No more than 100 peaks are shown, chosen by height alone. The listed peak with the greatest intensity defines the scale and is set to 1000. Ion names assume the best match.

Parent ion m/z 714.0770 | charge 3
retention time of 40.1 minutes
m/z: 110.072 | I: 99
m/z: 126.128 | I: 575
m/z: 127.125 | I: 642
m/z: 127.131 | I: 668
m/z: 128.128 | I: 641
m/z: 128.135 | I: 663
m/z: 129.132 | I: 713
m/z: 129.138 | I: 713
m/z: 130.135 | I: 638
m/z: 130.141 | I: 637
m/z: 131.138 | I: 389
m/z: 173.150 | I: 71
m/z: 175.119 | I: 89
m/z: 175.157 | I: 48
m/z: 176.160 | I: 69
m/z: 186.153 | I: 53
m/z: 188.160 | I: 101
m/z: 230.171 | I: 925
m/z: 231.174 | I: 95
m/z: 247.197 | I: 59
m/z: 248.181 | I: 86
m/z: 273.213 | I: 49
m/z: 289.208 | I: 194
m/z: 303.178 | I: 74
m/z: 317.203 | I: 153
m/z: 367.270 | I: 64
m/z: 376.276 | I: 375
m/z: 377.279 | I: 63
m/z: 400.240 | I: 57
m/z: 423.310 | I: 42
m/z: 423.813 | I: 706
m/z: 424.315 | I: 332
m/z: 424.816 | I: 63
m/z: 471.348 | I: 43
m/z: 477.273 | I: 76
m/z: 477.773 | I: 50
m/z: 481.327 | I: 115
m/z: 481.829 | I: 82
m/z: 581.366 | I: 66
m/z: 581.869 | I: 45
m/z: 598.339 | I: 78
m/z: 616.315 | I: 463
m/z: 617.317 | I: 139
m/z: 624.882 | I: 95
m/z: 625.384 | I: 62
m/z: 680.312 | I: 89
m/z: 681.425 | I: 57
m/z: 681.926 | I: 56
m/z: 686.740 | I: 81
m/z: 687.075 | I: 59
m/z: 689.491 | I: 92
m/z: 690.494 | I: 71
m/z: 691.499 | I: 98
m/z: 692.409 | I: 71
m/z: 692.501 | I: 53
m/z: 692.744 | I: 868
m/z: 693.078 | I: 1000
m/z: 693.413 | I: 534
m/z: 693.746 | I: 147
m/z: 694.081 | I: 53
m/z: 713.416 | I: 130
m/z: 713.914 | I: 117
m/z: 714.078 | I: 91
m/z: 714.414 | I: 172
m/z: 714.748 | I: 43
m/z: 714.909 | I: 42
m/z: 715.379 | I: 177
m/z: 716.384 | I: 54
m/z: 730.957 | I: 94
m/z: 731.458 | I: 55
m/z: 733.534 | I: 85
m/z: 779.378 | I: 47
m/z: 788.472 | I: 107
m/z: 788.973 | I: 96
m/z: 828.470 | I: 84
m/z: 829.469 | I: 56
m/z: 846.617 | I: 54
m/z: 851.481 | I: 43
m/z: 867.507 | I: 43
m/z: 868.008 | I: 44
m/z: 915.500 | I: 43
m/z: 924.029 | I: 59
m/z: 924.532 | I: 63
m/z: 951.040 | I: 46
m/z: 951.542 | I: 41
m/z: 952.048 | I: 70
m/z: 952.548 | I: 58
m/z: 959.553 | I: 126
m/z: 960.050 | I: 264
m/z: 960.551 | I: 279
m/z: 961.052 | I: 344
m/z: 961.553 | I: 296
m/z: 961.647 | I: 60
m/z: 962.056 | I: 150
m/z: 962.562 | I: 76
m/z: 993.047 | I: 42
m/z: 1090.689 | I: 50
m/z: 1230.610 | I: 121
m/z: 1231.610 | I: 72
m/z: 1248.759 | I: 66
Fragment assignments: 376.276 is y1; 733.534 is y2; 367.270 is y2++; 846.617 is y3; 423.813 is y3++; 961.647 is y4; 481.327 is y4++; 1090.689 is y5; 581.366 is y6++; 1248.759 is y7; 624.882 is y7++; 681.425 is y8++; 730.957 is y9++; 788.472 is y10++; 317.203 is b1; 680.312 is b4; 779.378 is b5; 400.240 is b2-CH4SO; 616.315 is b4-CH4SO; 715.379 is b5-CH4SO; 828.470 is b6-CH4SO; 915.500 is b7-CH4SO; 1230.610 is b10-CH4SO; 289.208 is a1; 692.744 is precursor-CH4SO+++; 714.078 is precursor+++; 230.171 is intact tag; 126.128 is reporter ion; 127.125 is reporter ion; 127.131 is reporter ion; 128.128 is reporter ion; 128.135 is reporter ion; 129.132 is reporter ion; 129.138 is reporter ion; 130.135 is reporter ion; 130.141 is reporter ion; 131.138 is reporter ion; 231.174 is intact tag M+1; 377.279 is y1 M+1; 424.315 is y3++ M+1; 424.816 is y3++ M+2; 481.829 is y4++ M+1; 581.869 is y6++ M+1; 617.317 is b4-CH4SO M+1; 625.384 is y7++ M+1; 681.926 is y8++ M+1; 693.078 is precursor-CH4SO+++ M+1; 693.413 is precursor-CH4SO+++ M+2; 693.746 is precursor-CH4SO+++ M+3; 714.414 is precursor+++ M+1; 714.748 is precursor+++ M+2; 716.384 is b5-CH4SO M+1; 731.458 is y9++ M+1; 788.973 is y10++ M+1; 829.469 is b6-CH4SO M+1; 1231.610 is b10-CH4SO M+1
Leading candidate: (tmt)-SM(ox)TDVLSAEDIK(tmt)K(tmt) (98%)
PTMs: a TMT 6/10/11-plex tag on the N-terminus, oxidation on M2, a TMT 6/10/11-plex tag on K12 and a TMT 6/10/11-plex tag on K13
Mass error: +1.2 ppm
Cleavages seen: 11 of 12
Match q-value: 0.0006

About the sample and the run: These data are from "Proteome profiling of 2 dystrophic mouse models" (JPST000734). The material is from Mus musculus. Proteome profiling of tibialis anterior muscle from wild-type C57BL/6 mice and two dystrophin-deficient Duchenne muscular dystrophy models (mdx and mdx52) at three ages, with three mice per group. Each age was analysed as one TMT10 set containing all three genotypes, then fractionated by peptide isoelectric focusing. Sample conditions: strain: C57BL/6 background; material: tibialis anterior muscle; health: mixed: healthy and Duchenne muscular dystrophy models; time: 16 weeks of age; multiplexed genotypes: wild type, mdx, mdx52 (3 mice each); fraction: IEF fraction 53. Proteins were subjected to digestion with trypsin. Instrument and fragmentation method: Q Exactive, HCD.